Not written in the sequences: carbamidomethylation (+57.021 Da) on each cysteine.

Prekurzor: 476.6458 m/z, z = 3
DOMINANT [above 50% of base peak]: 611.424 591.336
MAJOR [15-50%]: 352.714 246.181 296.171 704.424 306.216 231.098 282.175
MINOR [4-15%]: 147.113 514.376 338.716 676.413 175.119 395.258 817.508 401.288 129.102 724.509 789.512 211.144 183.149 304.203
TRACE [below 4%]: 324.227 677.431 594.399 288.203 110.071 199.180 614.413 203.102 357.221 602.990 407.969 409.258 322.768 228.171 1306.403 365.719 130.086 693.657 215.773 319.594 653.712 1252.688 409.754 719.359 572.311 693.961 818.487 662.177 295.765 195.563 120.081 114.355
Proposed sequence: SLRPHLIPLLLR
Estimated probability: 99%
Other contenders: -
Elemental formula: C67H118N20O14
Matched intensity: 65%
Cleavages seen: 9 of 11
Neutral mass: 1426.916 Da
Order taken from the database: S1-L2, P4-H5
Peak annotations: 110.071 = imm H; 175.119 = y1; 183.149 = int. IP-CO; 211.144 = int. IP; 288.203 = y2; 296.171 = b5²⁺; 306.216 = y5²⁺; 324.227 = int. LIP; 352.714 = b6²⁺; 357.221 = b3; 401.288 = y3; 409.258 = b7²⁺; 514.376 = y4; 591.336 = b5; 594.399 = y5-NH3; 611.424 = y5; 614.413 = y10²⁺; 704.424 = b6; 724.509 = y6; 789.512 = a7; 817.508 = b7

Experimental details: Sample conditions: run type: standard. Peptides were fragmented with HCD. Origin: chemical peptide synthesis.